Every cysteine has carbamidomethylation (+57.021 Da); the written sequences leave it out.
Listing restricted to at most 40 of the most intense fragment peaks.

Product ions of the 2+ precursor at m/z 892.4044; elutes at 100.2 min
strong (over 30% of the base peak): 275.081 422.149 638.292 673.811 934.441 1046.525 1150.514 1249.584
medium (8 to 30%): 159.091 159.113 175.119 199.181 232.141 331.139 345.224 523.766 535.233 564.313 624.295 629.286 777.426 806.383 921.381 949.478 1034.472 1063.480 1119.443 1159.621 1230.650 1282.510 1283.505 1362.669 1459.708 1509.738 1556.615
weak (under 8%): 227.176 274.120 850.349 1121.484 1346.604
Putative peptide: NCFIVSEGANTMDIGR
Confidence: 0.90
Other contenders: none found
Formula: C73H118N22O26S2
Calculated mass: 1782.8029 Da
Matched intensity: 51%
Cleavages seen: 10 of 15
Organism: Rattus norvegicus
Measured neutral mass: 1782.794 Da
Stretches of unproven order: N1-C2, G8-A9, N10-D13
Explained peaks:
175.119 → y1
232.141 → y2
275.081 → b2
345.224 → y3
422.149 → b3
535.233 → b4
806.383 → y7
934.441 → y9
1063.480 → y10
1150.514 → y11
1249.584 → y12
1362.669 → y13
1509.738 → y14

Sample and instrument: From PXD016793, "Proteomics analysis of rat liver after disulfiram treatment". organism=Rattus norvegicus. The study asks how long-term dietary disulfiram changes the liver proteome in relation to its anti-obesity effects. Male Sprague-Dawley rats were fed standard diet alone or supplemented with a low or high dose of disulfiram for 12 weeks (8 per group). Livers were analysed by label-free proteomics. Protease: trypsin. These are HCD spectra acquired on Q Exactive.